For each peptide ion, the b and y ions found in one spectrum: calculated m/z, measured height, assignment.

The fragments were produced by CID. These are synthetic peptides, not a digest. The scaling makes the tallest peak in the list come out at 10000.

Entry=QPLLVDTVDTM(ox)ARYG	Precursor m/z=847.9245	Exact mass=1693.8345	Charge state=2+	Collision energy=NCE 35
	239.103: 148 <y2>
	339.203: 833 <b3>
	395.204: 867 <y3>
	415.179: 366 <y7 2+>
	452.287: 5923 <b4>
	466.241: 1207 <y4>
	515.237: 258 <y9 2+>
	551.355: 7153 <b5>
	613.276: 4209 <y5>
	622.285: 269 <y11 2+>
	666.382: 435 <b6>
	678.827: 378 <y12 2+>
	714.324: 2126 <y6>
	735.369: 464 <y13 2+>
	767.430: 210 <b7>
	810.409: 3350 <b14 2+>
	829.351: 10000 <y7>
	866.498: 250 <b8>
	928.419: 1124 <y8>
	981.525: 365 <b9>
	1029.467: 1880 <y9>
	1082.573: 30 <b10>
	1144.494: 5869 <y10>
	1229.608: 18 <b11>
	1243.562: 1960 <y11>
	1300.645: 17 <b12>
	1356.646: 359 <y12>
	1469.730: 475 <y13>

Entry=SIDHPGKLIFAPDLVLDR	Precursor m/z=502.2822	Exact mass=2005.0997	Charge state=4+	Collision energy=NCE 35
	175.119: 481 <y1>
	201.123: 97 <b2>
	202.119: 270 <y3 2+>
	227.108: 111 <b4 2+>
	251.653: 588 <y4 2+>
	283.492: 34 <b8 3+>
	290.146: 719 <y2>
	304.145: 32 <b6 2+>
	308.195: 220 <y5 2+>
	316.150: 27 <b3>
	321.187: 7 <b9 3+>
	368.193: 22 <b7 2+>
	370.210: 35 <b10 3+>
	403.230: 6323 <y3>
	414.235: 467 <y7 2+>
	426.240: 135 <b12 3+>
	453.209: 118 <b4>
	464.582: 576 <b13 3+>
	467.282: 168 <y12 3+>
	481.277: 237 <b9 2+>
	486.289: 107 <y13 3+>
	502.277: 3 <b14 3+>
	502.298: 3 <y4>
	518.640: 33 <y14 3+>
	523.287: 47 <y9 2+>
	535.300: 3188 <b15 3+>
	550.262: 29 <b5>
	554.811: 96 <b10 2+>
	564.326: 63 <y15 3+>
	590.330: 714 <b11 2+>
	602.668: 577 <y16 3+>
	607.283: 71 <b6>
	611.337: 55 <b17 3+>
	615.382: 198 <y5>
	636.372: 143 <y11 2+>
	638.856: 130 <b12 2+>
	640.363: 156 <y17 3+>
	696.370: 4194 <b13 2+>
	700.419: 25 <y12 2+>
	730.409: 71 <y6>
	735.378: 38 <b7>
	752.912: 10000 <b14 2+>
	777.456: 26 <y14 2+>
	802.446: 1497 <b15 2+>
	827.462: 23 <y7>
	848.462: 24 <b8>
	858.988: 16 <b16 2+>
	903.499: 8 <y16 2+>
	916.501: 2 <b17 2+>
	961.547: 10 <b9>
	1108.615: 6 <b10>
	1179.652: 13 <b11>

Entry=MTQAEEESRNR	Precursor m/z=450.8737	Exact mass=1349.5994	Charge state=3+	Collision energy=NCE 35
	145.085: 10 <y2 2+>
	175.119: 1420 <y1>
	223.135: 230 <y3 2+>
	233.095: 1194 <b2>
	266.651: 1398 <y4 2+>
	289.162: 61 <y2>
	331.172: 511 <y5 2+>
	361.154: 303 <b3>
	395.694: 1186 <y6 2+>
	432.191: 1769 <b4>
	445.263: 5991 <y3>
	460.215: 1146 <y7 2+>
	495.734: 5596 <y8 2+>
	531.730: 182 <b9 2+>
	532.295: 200 <y4>
	559.763: 10000 <y9 2+>
	588.751: 422 <b10 2+>
	610.287: 6909 <y10 2+>
	661.338: 46 <y5>
	690.276: 96 <b6>
	819.319: 60 <b7>
	906.351: 12 <b8>
	919.423: 8 <y7>

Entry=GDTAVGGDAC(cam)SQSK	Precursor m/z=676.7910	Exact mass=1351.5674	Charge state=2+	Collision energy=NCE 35
	234.145: 362 <y2>
	274.103: 411 <b3>
	345.140: 641 <b4>
	362.203: 144 <y3>
	398.169: 176 <y7 2+>
	444.209: 3088 <b5>
	449.235: 1087 <y4>
	501.230: 993 <b6>
	504.724: 431 <y10 2+>
	540.243: 491 <y11 2+>
	558.252: 440 <b7>
	590.767: 846 <y12 2+>
	609.266: 1039 <y5>
	648.280: 77 <y13 2+>
	680.303: 58 <y6>
	744.316: 178 <b9>
	795.330: 718 <y7>
	852.352: 2308 <y8>
	904.346: 687 <b10>
	909.373: 10000 <y9>
	991.379: 122 <b11>
	1008.441: 2184 <y10>
	1079.479: 312 <y11>
	1119.437: 664 <b12>
	1206.469: 275 <b13>

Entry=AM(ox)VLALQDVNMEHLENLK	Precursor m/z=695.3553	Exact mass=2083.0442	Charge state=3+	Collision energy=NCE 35
	219.080: 541 <b2>
	252.145: 11 <y4 2+>
	260.197: 35 <y2>
	318.148: 1085 <b3>
	374.240: 115 <y3>
	377.216: 93 <y6 2+>
	431.232: 515 <b4>
	502.269: 549 <b5>
	503.282: 226 <y4>
	507.258: 119 <y8 2+>
	564.279: 284 <y9 2+>
	613.814: 409 <y10 2+>
	615.353: 556 <b6>
	616.366: 220 <y5>
	671.327: 1013 <y11 2+>
	735.356: 923 <y12 2+>
	743.412: 151 <b7>
	753.425: 128 <y6>
	791.898: 3911 <y13 2+>
	827.417: 6338 <y14 2+>
	858.439: 164 <b8>
	882.468: 100 <y7>
	883.959: 7793 <y15 2+>
	912.935: 79 <b16 2+>
	933.493: 10000 <y16 2+>
	957.507: 50 <b9>
	969.477: 85 <b17 2+>
	1007.011: 19 <y17 2+>
	1013.508: 42 <y8>
	1071.550: 38 <b10>
	1127.551: 100 <y9>
	1202.591: 12 <b11>
	1226.620: 64 <y10>
	1331.633: 15 <b12>
	1341.647: 32 <y11>
	1469.705: 13 <y12>

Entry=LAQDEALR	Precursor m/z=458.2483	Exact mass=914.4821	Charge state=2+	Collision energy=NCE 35
	175.119: 1122 <y1>
	185.128: 2262 <b2>
	288.203: 1255 <y2>
	302.158: 32 <y5 2+>
	313.187: 1180 <b3>
	359.240: 1521 <y3>
	366.188: 10000 <y6 2+>
	401.706: 1281 <y7 2+>
	428.214: 947 <b4>
	488.283: 1554 <y4>
	557.257: 443 <b5>
	603.310: 6191 <y5>
	628.294: 358 <b6>
	731.368: 8325 <y6>
	741.378: 594 <b7>
	802.405: 1675 <y7>

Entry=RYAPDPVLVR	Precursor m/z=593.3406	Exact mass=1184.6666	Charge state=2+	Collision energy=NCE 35
	175.119: 112 <y1>
	274.187: 30 <y2>
	292.200: 27 <y5 2+>
	302.148: 5 <b5 2+>
	320.172: 51 <b2>
	349.713: 1 <y6 2+>
	350.674: 41 <b6 2+>
	387.271: 33 <y3>
	391.209: 115 <b3>
	398.240: 11 <y7 2+>
	400.208: 23 <b7 2+>
	433.758: 6 <y8 2+>
	456.751: 46 <b8 2+>
	486.340: 20 <y4>
	488.262: 78 <b4>
	506.285: 133 <b9 2+>
	515.290: 72 <y9 2+>
	583.393: 10000 <y5>
	603.289: 7969 <b5>
	698.420: 12 <y6>
	700.341: 41 <b6>
	795.472: 153 <y7>
	799.410: 268 <b7>
	866.509: 124 <y8>
	912.494: 254 <b8>
	1011.562: 396 <b9>
	1029.573: 310 <y9>

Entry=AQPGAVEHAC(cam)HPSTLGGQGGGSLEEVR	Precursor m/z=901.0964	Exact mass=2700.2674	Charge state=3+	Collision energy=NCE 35
	274.187: 167 <y2>
	297.156: 34 <b3>
	323.182: 13 <y5 2+>
	354.177: 15 <b4>
	395.209: 36 <y7 2+>
	403.230: 80 <y3>
	423.719: 12 <y8 2+>
	425.214: 74 <b5>
	431.214: 79 <b9 2+>
	452.230: 15 <y9 2+>
	511.230: 23 <b10 2+>
	516.259: 35 <y10 2+>
	524.283: 94 <b6>
	532.273: 57 <y4>
	544.770: 12 <y11 2+>
	573.281: 39 <y12 2+>
	579.759: 80 <b11 2+>
	628.285: 30 <b12 2+>
	629.823: 50 <y13 2+>
	645.357: 76 <y5>
	653.325: 74 <b7>
	680.347: 157 <y14 2+>
	722.325: 93 <b14 2+>
	732.389: 105 <y6>
	772.389: 1612 <y16 2+>
	778.867: 364 <b15 2+>
	789.410: 278 <y7>
	790.384: 174 <b8>
	807.378: 188 <b16 2+>
	840.919: 166 <y17 2+>
	846.432: 289 <y8>
	861.421: 128 <b9>
	903.453: 77 <y9>
	920.934: 239 <y18 2+>
	928.429: 215 <b19 2+>
	956.453: 463 <y19 2+>
	956.940: 463 <b20 2+>
	985.450: 122 <b21 2+>
	1021.452: 125 <b10>
	1024.982: 1001 <y20 2+>
	1031.512: 170 <y10>
	1085.508: 94 <b23 2+>
	1088.533: 372 <y11>
	1089.503: 928 <y21 2+>
	1139.037: 733 <y22 2+>
	1145.555: 860 <y12>
	1150.030: 198 <b24 2+>
	1158.511: 623 <b11>
	1174.556: 222 <y23 2+>
	1203.067: 469 <y24 2+>
	1214.551: 787 <b25 2+>
	1251.593: 10000 <y25 2+>
	1255.564: 72 <b12>
	1258.639: 226 <y13>
	1264.085: 108 <b26 2+>
	1315.622: 17 <y26 2+>
	1342.596: 42 <b13>
	1359.686: 121 <y14>
	1443.643: 16 <b14>
	1446.718: 77 <y15>
	1543.771: 211 <y16>
	1556.727: 18 <b15>
	1613.749: 14 <b16>
	1670.770: 4 <b17>
	1680.830: 27 <y17>
	1840.861: 9 <y18>
	1911.898: 4 <y19>
	1912.872: 4 <b20>